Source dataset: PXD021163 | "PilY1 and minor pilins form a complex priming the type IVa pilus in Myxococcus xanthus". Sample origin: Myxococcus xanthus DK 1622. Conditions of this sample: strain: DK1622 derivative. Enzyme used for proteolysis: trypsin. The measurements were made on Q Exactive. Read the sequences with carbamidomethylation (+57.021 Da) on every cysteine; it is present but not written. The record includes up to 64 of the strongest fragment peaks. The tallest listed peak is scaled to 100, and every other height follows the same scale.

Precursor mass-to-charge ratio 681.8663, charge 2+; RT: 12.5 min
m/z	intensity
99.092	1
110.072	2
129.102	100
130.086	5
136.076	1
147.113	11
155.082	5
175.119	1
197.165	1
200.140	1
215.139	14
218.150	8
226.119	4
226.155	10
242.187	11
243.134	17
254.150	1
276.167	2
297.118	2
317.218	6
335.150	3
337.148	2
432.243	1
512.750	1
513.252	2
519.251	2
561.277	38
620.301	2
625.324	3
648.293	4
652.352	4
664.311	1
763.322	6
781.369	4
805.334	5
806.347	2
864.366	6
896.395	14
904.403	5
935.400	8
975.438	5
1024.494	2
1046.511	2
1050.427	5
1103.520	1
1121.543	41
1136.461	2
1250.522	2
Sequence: LKPKDEGYDVAK - 99%
Error: -0.8 ppm
Explained intensity: 67%
Protein: Type VI secretion protein (MXAN_4808, Q1D304)
Location: 31-42
Protein's organism: Myxococcus xanthus
Labelled peaks: 147.113 [y1] | 218.150 [y2] | 317.218 [y3] | 432.243 [y4] | 781.369 [y7] | 896.395 [y8] | 1024.494 [y9] | 512.750 [y9++] | 1121.543 [y10] | 561.277 [y10++] | 625.324 [y11++] | 242.187 [b2] | 1046.511 [b9] | 129.102 [y1-H2O] | 130.086 [y1-NH3] | 200.140 [y2-H2O] | 136.076 [Y immonium]
Likely co-fragmented peptide: IEADATDEGGETR (2+), giving 175.119 [y1] | 243.134 [b2] | 276.167 [y2] | 519.251 [y5] | 648.293 [y6] | 763.322 [y7] | 864.366 [y8] | 935.400 [y9] | 1050.427 [y10]